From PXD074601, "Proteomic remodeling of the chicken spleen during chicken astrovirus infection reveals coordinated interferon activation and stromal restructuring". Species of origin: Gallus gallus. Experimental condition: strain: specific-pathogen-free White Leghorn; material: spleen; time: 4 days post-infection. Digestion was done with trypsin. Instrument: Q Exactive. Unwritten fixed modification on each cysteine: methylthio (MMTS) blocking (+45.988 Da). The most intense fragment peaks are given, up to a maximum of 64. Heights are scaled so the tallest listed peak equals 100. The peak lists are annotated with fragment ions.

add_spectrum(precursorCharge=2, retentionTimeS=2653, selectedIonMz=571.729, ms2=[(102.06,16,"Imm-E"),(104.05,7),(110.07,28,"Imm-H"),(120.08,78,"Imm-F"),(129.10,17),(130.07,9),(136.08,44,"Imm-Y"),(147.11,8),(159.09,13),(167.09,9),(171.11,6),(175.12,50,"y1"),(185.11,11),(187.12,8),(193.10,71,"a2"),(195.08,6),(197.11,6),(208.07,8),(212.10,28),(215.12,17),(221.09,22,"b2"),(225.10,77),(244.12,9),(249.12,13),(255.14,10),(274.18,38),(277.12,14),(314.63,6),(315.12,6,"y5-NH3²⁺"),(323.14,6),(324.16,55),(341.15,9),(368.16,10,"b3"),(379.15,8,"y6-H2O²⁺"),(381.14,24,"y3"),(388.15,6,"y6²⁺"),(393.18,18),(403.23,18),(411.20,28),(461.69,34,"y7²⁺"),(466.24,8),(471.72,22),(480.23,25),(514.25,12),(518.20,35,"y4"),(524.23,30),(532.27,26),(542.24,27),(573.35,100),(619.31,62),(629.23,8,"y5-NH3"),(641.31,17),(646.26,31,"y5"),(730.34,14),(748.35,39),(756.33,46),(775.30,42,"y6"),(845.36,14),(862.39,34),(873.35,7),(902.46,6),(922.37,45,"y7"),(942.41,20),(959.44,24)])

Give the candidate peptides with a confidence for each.
GYFEQHGCR
Est. probability: 99%

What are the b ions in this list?
b2 and b3.

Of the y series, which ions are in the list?
y1, y3, y4, y5, y6 and y7.

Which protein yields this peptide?
GDP-L-fucose synthase (TSTA3, A0A8V0XUH8), residues 158 to 166.